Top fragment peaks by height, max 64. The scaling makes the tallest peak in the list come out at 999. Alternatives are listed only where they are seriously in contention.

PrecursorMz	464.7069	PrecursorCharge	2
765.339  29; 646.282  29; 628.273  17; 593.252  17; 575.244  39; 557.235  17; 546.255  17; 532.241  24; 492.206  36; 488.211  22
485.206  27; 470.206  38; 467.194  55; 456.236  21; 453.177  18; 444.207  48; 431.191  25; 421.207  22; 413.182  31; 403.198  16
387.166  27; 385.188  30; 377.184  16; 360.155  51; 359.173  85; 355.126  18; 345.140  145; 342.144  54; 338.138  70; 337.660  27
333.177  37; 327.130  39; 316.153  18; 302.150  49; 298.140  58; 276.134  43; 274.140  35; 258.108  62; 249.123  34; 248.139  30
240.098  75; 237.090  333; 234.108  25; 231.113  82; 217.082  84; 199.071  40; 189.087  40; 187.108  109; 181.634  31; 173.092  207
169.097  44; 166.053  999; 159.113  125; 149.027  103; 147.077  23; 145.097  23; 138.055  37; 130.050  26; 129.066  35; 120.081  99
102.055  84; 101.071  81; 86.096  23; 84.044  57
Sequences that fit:
1. VSEQFTAM(ox)	firm, 99%
Modified residues: oxidation on M8; Elemental formula: C39H61N9O15S; Explained intensity: 78%; Bonds covered: 6 of 7; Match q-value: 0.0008; Neutral mass: 927.399 Da; Cleavage: one end was not made by the enzyme
Fragment annotation:
765.339  29 "y7-CH4SO"; 646.282  29 "n/a"; 628.273  17 "n/a"; 593.252  17 "n/a"; 575.244  39 "n/a"; 557.235  17 "n/a"; 546.255  17 "n/a"; 532.241  24 "n/a"; 492.206  36 "SEQF internal"; 488.211  22 "n/a"
485.206  27 "y4"; 470.206  38 "n/a"; 467.194  55 "y4-H2O"; 456.236  21 "n/a"; 453.177  18 "n/a"; 444.207  48 "b4"; 431.191  25 "n/a"; 421.207  22 "y4-CH4SO"; 413.182  31 "n/a"; 403.198  16 "n/a"
387.166  27 "n/a"; 385.188  30 "n/a"; 377.184  16 "QFT internal"; 360.155  51 "n/a"; 359.173  85 "QFT-H2O internal"; 355.126  18 "n/a"; 345.140  145 "SEQ internal"; 342.144  54 "n/a"; 338.138  70 "y3"; 337.660  27 "n/a"
333.177  37 "n/a"; 327.130  39 "SEQ-H2O internal"; 316.153  18 "b3"; 302.150  49 "n/a"; 298.140  58 "b3-H2O"; 276.134  43 "QF internal"; 274.140  35 "y3-CH4SO"; 258.108  62 "EQ internal"; 249.123  34 "FT internal"; 248.139  30 "QF-CO internal"
240.098  75 "EQ-H2O internal"; 237.090  333 "y2"; 234.108  25 "n/a"; 231.113  82 "FT-H2O internal"; 217.082  84 "SE internal"; 199.071  40 "SE-H2O internal"; 189.087  40 "SE-CO internal"; 187.108  109 "b2"; 181.634  31 "n/a"; 173.092  207 "y2-CH4SO"
169.097  44 "b2-H2O"; 166.053  999 "y1"; 159.113  125 "a2"; 149.027  103 "n/a"; 147.077  23 "n/a"; 145.097  23 "n/a"; 138.055  37 "n/a"; 130.050  26 "n/a"; 129.066  35 "n/a"; 120.081  99 "F immonium"
102.055  84 "E immonium"; 101.071  81 "Q immonium"; 86.096  23 "n/a"; 84.044  57 "E-H2O immonium"

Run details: Derived from Arabidopsis thaliana. Sample details: genotype: DCS1 overexpression (YFP tag); treatment: immunoprecipitation bait DCS1 (YFP tag). Digestion was done with trypsin. Run on Orbitrap Fusion, fragmented with HCD.